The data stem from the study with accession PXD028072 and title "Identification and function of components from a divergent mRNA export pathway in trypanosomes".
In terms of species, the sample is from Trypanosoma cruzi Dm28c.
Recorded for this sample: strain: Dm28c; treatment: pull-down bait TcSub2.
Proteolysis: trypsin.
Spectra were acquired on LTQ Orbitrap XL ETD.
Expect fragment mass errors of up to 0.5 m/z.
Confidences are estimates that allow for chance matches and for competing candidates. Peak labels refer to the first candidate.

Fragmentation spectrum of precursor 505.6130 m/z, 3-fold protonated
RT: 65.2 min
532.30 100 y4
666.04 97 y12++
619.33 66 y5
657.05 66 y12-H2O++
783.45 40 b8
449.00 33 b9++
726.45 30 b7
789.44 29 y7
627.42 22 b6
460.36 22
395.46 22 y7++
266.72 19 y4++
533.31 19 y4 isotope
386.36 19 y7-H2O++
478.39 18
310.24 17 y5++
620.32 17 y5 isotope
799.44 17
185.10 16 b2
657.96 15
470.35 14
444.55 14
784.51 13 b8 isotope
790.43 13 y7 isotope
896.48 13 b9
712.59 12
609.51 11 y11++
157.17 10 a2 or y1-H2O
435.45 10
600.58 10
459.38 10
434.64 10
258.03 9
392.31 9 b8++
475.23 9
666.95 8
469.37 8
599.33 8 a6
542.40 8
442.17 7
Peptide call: AIITDLVGLSPMER
Estimated confidence: near certain
Modifications: none
Monoisotopic mass: 1513.8174 Da
Precursor error: -0.2 ppm
Explained intensity: 77%
Cleavages seen: 7 of 13
From protein: Ribosomal protein L36 (TCDM_14524, V5BDJ2)
Position in protein: 55-68
Organism: Trypanosoma cruzi
Observed mass: 1513.817 Da